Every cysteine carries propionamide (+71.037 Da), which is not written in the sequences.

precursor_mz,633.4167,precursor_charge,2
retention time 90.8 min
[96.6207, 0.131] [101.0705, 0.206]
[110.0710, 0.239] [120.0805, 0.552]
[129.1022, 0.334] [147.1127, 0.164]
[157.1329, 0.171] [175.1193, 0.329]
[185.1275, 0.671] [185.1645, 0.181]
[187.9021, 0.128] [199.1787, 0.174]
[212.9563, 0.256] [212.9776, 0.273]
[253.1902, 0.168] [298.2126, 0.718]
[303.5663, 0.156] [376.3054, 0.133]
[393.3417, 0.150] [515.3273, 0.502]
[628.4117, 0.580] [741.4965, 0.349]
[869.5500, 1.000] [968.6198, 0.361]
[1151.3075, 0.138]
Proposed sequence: LALVQLLGLAVR - 99%
Molecular formula: C59H108N16O14 | Calculated mass: 1264.8231 Da | Error: -3.4 ppm | Matched intensity: 61% | Protein match: Dynein axonemal assembly factor 5 (DNAAF5, G3N314) | Residues: 151-162 | Species: Bos taurus | Precursor neutral mass: 1264.819 Da
Fragment matches: 101.07 imm(Q) | 157.13 a2 | 175.12 y1 | 185.13 b2 | 298.21 b3 | 515.33 y5 | 628.41 y6 | 741.50 y7 | 869.55 y8 | 968.62 y9

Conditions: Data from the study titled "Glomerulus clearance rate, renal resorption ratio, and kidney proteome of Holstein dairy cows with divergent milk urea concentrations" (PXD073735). The biological source of the sample is Bos taurus. The sample: strain: German Holstein; material: kidney cortex and medulla; medium: total mixed ration, 15% crude protein. Proteolysis was carried out with trypsin. Data were collected on Q Exactive HF.